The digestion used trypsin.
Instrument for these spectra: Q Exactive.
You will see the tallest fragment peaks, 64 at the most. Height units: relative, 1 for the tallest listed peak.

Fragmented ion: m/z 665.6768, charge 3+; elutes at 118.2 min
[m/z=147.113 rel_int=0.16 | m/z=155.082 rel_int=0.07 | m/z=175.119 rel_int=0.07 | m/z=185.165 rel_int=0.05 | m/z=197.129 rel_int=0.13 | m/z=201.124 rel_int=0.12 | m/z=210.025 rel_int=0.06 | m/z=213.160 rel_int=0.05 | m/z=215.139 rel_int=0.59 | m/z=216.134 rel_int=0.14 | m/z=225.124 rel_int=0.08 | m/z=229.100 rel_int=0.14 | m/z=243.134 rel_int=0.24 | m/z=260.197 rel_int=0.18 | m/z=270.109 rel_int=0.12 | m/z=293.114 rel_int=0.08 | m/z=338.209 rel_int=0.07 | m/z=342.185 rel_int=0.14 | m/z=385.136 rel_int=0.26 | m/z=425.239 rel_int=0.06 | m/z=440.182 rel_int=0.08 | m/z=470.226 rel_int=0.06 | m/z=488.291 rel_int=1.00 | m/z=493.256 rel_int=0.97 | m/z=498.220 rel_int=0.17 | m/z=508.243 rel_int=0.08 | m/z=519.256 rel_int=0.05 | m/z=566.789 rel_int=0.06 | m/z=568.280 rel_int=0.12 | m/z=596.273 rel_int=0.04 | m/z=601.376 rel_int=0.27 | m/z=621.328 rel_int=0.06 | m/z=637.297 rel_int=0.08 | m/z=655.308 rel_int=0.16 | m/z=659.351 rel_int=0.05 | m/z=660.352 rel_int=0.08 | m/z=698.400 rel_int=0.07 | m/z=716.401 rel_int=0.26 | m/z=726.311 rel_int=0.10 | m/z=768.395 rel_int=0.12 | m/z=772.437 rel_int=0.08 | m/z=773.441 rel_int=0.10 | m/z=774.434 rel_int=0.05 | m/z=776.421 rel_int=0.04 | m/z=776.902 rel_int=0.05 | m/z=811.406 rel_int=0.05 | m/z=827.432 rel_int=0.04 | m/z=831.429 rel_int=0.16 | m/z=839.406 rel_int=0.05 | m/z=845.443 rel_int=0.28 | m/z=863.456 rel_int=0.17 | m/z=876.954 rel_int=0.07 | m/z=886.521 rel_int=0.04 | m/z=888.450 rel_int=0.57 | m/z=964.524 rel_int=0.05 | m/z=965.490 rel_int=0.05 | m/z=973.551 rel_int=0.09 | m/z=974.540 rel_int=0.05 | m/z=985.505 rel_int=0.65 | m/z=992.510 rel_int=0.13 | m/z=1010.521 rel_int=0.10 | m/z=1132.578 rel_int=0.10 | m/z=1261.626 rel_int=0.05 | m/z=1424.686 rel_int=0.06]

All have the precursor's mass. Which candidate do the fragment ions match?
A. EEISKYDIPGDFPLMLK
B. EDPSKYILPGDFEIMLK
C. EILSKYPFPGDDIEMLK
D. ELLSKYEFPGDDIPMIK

Answer: D
Matched b and y ions: 5 for A, 2 for B, 7 for C and 17 for D.

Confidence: near certain
Matched peaks: 147.113 y1; 155.082 internal-PG; 201.124 internal-LS; 215.139 a2; 216.134 internal-SK; 225.124 b2-18; 229.100 internal-PM; 243.134 b2; 260.197 y2; 270.109 internal-PGD; 293.114 internal-YE; 338.209 b3-18; 342.185 internal-IPM; 385.136 internal-PGDD; 425.239 b4-18; 440.182 internal-YEF; 488.291 y4; 493.256 y9(2+); 498.220 internal-PGDDI; 508.243 internal-SKYE; 566.789 y10(2+); 568.280 internal-KYEF; 601.376 y5; 698.400 y6-18; 716.401 y6; 811.406 y14-18(2+); 831.429 y7; 845.443 b7-18; 863.456 b7; 876.954 y15(2+); 888.450 y8; 985.505 y9; 992.510 b8-18; 1010.521 b8; 1132.578 y10; 1261.626 y11; 1424.686 y12